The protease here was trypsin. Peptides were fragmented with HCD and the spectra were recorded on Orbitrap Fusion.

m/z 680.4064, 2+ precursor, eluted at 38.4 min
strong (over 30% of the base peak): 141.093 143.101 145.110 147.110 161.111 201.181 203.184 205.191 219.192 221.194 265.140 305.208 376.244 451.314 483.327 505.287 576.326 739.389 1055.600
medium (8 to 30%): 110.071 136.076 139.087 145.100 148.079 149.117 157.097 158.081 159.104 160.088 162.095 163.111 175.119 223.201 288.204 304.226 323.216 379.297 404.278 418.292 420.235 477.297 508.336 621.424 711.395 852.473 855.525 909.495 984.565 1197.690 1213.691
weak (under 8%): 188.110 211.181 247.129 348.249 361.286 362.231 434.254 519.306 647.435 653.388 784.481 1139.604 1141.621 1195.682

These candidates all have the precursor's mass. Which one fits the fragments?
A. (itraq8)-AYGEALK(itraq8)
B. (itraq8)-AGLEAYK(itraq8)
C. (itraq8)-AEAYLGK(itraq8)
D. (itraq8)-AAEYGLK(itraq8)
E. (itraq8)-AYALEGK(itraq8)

(itraq8)-AEAYLGK(itraq8), candidate C. Number of matched b and y ions: 4 for A, 4 for B, 12 for C, 8 for D and 6 for E.

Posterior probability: 0.99
Peaks accounted for: 136.076 imm(Y); 348.249 a1; 376.244 b1; 451.314 y1; 477.297 a2; 505.287 b2; 508.336 y2; 576.326 b3; 621.424 y3; 711.395 a4; 739.389 b4; 784.481 y4; 852.473 b5; 855.525 y5; 909.495 b6; 984.565 y6